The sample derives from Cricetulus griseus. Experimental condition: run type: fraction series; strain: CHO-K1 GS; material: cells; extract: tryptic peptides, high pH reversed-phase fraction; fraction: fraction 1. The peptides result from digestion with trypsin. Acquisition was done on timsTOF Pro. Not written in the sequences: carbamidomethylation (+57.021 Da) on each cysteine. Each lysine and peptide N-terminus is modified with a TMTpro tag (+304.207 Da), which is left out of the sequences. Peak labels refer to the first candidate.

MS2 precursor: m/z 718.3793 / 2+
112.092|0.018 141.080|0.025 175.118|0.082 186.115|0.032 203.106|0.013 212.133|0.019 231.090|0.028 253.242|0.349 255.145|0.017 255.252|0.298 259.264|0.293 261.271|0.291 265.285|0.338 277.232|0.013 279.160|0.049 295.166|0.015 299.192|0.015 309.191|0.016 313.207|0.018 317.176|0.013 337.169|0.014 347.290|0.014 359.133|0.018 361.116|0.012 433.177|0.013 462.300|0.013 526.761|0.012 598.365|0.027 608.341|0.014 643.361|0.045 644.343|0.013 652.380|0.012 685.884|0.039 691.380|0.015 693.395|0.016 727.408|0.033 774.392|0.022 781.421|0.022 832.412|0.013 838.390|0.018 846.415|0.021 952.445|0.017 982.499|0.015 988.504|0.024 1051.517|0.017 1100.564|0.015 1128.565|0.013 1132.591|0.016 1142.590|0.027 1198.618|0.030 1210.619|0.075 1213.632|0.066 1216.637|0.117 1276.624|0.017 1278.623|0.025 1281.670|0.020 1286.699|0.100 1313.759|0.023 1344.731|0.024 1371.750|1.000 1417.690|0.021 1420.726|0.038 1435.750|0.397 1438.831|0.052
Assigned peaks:
y1 +R: 175.12
y5: 598.37
y6 +E: 727.41
b4: 838.39
b5 +N: 952.45
y2-NH3: 255.15
b4-CH4SO: 774.39
p: 1435.75
Likeliest peptide: M[Oxidation]QEENVIPR - good, 90%
Modified residues: oxidation on M1
Elemental formula: C54[13C]7H103N15[15N]2O20S
Calculated monoisotopic mass: 1434.7462 Da
Matched intensity: 14%
Source protein: Leucine-rich PPR motif-containing protein, mitochondrial (Lrpprc, G3GV47)
Species: Cricetulus griseus